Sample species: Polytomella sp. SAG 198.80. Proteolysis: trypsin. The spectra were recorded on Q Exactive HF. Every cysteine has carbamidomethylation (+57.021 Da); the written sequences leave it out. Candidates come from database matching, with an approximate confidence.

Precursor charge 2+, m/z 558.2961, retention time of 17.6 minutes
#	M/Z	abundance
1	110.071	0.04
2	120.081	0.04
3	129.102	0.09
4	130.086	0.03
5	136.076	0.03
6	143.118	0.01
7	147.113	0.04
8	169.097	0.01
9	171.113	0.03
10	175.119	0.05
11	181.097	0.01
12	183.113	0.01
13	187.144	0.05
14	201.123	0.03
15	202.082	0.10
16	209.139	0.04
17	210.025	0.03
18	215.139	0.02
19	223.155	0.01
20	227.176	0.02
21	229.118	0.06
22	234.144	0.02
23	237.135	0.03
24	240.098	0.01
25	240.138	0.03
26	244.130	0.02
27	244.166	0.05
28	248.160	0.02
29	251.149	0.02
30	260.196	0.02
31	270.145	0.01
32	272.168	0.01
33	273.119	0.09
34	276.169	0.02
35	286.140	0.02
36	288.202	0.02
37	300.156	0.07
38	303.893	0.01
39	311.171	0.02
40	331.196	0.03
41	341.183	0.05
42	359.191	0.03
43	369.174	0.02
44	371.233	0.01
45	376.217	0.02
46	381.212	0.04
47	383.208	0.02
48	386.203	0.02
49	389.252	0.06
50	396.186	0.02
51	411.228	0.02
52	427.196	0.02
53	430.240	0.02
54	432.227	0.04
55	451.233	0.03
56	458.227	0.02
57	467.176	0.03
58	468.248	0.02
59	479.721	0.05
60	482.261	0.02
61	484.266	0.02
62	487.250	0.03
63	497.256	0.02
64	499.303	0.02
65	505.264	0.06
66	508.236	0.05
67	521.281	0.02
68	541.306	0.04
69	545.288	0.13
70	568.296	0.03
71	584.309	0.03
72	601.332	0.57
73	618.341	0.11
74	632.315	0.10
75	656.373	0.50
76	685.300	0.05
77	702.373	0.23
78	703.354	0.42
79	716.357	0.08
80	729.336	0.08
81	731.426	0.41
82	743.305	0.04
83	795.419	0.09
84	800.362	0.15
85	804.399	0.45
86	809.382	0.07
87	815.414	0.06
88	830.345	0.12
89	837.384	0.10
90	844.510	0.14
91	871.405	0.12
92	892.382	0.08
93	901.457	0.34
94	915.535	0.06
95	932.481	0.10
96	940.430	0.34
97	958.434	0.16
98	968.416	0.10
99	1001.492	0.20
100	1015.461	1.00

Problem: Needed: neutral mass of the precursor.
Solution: The value is 1114.578 Da, the product of (m/z − 1.00728) and 2.

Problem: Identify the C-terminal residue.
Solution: Arginine, R.

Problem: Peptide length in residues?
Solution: It has 10 residues.

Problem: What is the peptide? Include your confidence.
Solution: TLPTASPLCR
Match probability: 0.90
Not ruled out: none

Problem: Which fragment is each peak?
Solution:
175.119 → y1 +R
545.288 → y4 +PLC
632.315 → y5 +S
703.354 → y6 +A
804.399 → y7 +T
901.457 → y8 +P
451.233 → y8++
215.139 → b2 +TL
187.144 → a2
Probable second peptide in the scan: IDAVDPDTIR, charge 2, m/z 557.79; its peaks: b2 229.118, y2 288.202, b3 300.156, y3 389.252, y5 601.332, y6 716.357, y9 1001.492